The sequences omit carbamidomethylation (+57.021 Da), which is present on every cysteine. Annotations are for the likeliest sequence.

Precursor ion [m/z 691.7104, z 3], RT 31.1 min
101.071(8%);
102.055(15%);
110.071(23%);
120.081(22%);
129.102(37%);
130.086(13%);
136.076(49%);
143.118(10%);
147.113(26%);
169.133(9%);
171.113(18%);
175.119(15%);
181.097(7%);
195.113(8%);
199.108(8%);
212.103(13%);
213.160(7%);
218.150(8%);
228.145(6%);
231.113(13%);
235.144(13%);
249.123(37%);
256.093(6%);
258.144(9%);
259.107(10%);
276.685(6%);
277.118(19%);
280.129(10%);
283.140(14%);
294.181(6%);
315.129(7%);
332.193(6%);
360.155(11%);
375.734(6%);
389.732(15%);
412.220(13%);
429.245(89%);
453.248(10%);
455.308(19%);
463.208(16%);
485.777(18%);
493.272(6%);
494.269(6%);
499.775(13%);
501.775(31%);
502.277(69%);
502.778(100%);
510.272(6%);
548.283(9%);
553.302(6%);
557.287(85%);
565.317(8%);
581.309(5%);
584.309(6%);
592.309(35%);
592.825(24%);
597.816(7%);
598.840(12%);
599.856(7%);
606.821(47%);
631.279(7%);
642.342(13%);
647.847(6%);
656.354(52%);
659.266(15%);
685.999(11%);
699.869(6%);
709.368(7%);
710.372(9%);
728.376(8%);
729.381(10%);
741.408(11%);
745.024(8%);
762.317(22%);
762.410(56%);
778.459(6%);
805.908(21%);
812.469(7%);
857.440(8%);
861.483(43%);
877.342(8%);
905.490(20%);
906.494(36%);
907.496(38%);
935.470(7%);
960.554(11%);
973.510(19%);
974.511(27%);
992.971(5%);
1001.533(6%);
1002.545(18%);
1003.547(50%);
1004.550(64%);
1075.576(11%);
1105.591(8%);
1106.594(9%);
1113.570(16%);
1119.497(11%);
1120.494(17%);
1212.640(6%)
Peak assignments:
y(1) +K	147.113
y(2) +A	218.150
y(3) +N	332.193
y(4) +P	429.245
y(5) +Y	592.309
y(7) +AV	762.410
y(8) +V	861.483
y(9) +V	960.554
y(10) +D	1075.576
y(18)^2	1001.533
b(2) +AR	228.145
b(4) +VK	455.308
b(5)^2 +P	276.685
b(7) +PE	778.459
b(7)^2	389.732
b(9)^2 +GY	499.775
b(10) +D	1113.570
b(10)^2	557.287
b(11) +V	1212.640
b(11)^2	606.821
b(12)^2 +V	656.354
b(14)^2 +AV	741.408
y(1)-18	129.102
y(1)-17	130.086
y(4)-17	412.220
b(10)-18^2	548.283
b(11)-18^2	597.816
b(12)-17^2	647.847
internal PNA	283.140
internal PPEGYD	659.266
immonium E	102.055
immonium Y	136.076
Top candidate: ARVKPPEGYDVVAVYPNAK
Probability: 0.99
Molecular formula: C95H149N25O27
Monoisotopic mass: 2072.1055 Da
Precursor mass error: +1.9 ppm
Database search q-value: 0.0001
Observed mass: 2072.109 Da
Order taken from the database: V3-K4, P6-E7, G8-Y9, A13-V14

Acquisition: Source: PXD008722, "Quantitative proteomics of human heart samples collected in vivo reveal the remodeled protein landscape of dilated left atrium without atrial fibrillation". Species of origin: Homo sapiens. The proteins were cleaved with trypsin. Spectra were recorded on Q Exactive using HCD fragmentation.